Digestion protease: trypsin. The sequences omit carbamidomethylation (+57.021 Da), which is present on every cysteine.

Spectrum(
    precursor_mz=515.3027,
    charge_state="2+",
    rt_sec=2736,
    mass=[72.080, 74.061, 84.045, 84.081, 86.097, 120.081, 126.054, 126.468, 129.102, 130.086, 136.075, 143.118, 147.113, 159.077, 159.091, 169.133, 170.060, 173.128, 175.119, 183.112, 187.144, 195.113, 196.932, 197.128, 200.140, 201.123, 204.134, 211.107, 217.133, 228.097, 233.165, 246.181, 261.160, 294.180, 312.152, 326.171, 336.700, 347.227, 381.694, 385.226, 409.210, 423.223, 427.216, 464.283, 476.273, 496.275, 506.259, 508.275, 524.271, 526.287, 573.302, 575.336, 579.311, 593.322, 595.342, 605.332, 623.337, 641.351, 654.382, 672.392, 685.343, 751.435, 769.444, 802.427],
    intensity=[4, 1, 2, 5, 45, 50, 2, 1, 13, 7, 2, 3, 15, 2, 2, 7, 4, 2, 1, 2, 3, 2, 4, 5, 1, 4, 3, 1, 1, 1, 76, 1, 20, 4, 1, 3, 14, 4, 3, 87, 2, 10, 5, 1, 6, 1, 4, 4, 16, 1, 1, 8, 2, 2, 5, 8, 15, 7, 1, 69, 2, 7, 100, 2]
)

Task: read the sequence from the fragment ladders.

Since the precursor at m/z 515.3027 has charge 2+, its neutral mass is 1028.591 Da.

Starting from water plus a proton (19.018), the y series reads from the C-terminus:
y1 147.113: +128.095 = K
y2 246.181: +99.068 = V
y3 347.227: +101.046 = T
y4 476.273: +129.046 = E
y5 575.336: +99.063 = V
y6 672.392: +97.056 = P
y7 769.444: +97.052 = P
Remainder from the last y ion to MH+: 260.15 = a mass that would fit F + L/I

That gives [260.15]PPVETVK; these steps do not settle the rest.

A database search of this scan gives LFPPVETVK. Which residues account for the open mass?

260.15 = LF (calculated 260.152)
Total: 1028.591 Da calculated, 1028.591 Da from the precursor.

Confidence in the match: almost certain, 99%
Peaks accounted for: 72.08 is imm(V), 74.06 is imm(T), 84.05 is imm(E-H2O), 84.08 is imm(K-NH3), 86.10 is imm(L/I), 120.08 is imm(F), 129.10 is y1-H2O, 130.09 is y1-NH3, 147.11 is y1, 169.13 is internal-PV-CO, 173.13 is internal-TV-CO, 183.11 is internal-TV-H2O, 195.11 is internal-PP, 197.13 is internal-PV, 201.12 is internal-TV, 233.17 is a2, 246.18 is y2, 261.16 is b2, 294.18 is internal-PPV, 326.17 is internal-PVE, 336.70 is y6++, 347.23 is y3, 385.23 is y7++, 423.22 is internal-PPVE, 427.22 is internal-PVET, 476.27 is y4, 524.27 is internal-PPVET, 526.29 is internal-PVETV, 575.34 is y5, 623.34 is internal-PPVETV, 654.38 is y6-H2O, 672.39 is y6, 751.44 is y7-H2O, 769.44 is y7